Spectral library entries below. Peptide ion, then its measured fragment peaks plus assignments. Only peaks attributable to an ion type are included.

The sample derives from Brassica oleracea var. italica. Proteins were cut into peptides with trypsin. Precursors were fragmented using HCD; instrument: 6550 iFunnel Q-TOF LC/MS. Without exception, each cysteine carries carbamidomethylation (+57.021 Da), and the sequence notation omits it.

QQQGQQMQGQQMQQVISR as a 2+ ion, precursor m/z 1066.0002
	175.119 | 362 y1
	257.123 | 208 b2
	260.105 | 91 internal QM
	262.151 | 1000 y2
	368.160 | 220 b3-NH3
	375.236 | 504 y3
	425.171 | 149 b4-NH3
	442.200 | 117 b4
	570.263 | 85 b5
	602.355 | 95 y5
	681.301 | 141 b6-NH3
	730.419 | 156 y6
	861.451 | 65 y7
	929.442 | 94 y16-NH3²⁺
	989.512 | 105 y8
	1056.987 | 351 precursor-H2O²⁺
	1057.503 | 479 precursor-NH3²⁺
	1174.609 | 116 y10
	1544.741 | 92 y13-NH3
Est. probability: 0.99